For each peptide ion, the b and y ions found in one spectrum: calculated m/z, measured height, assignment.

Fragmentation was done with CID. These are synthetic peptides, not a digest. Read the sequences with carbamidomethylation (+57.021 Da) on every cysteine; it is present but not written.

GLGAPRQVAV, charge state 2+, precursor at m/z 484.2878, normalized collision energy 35
171.113	4	b2
189.123	10	y2
228.134	8	b3
276.666	1	b6^2+
288.192	1	y3
299.171	32	b4
335.206	3	y6^2+
340.696	3	b7^2+
370.724	2	y7^2+
390.230	10	b8^2+
396.224	1	b5
399.235	23	y8^2+
425.748	100	b9^2+
455.777	1	y9^2+
552.325	2	b6
572.352	1	y5
669.404	78	y6
680.384	5	b7
740.441	2	y7
779.452	23	b8
797.463	14	y8
850.489	11	b9

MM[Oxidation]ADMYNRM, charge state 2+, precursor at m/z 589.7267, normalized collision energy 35
279.083	24	b2
292.136	1	y4^2+
306.159	5	y2
350.120	11	b3
415.170	3	y6^2+
420.202	18	y3
465.147	16	b4
515.201	46	b8^2+
524.206	17	y8^2+
583.266	26	y4
596.188	2	b5
714.306	22	y5
759.251	7	b6
829.333	30	y6
873.294	2	b7
900.370	100	y7
1029.395	3	b8
1047.406	9	y8

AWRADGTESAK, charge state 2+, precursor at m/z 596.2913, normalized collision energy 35
218.150	12	y2
258.124	11	b2
268.140	1	y5^2+
305.182	45	y3
329.159	1	b6^2+
354.164	1	y7^2+
379.683	1	b7^2+
389.682	1	y8^2+
414.225	21	b3
434.225	10	y4
444.204	4	b8^2+
467.733	5	y9^2+
485.262	12	b4
487.720	9	b9^2+
523.239	3	b10^2+
535.272	4	y5
560.773	10	y10^2+
592.294	1	y6
600.289	30	b5
657.310	7	b6
707.321	12	y7
758.358	19	b7
778.358	32	y8
887.401	93	b8
934.459	5	y9
974.433	36	b9
1045.470	100	b10
1120.538	1	y10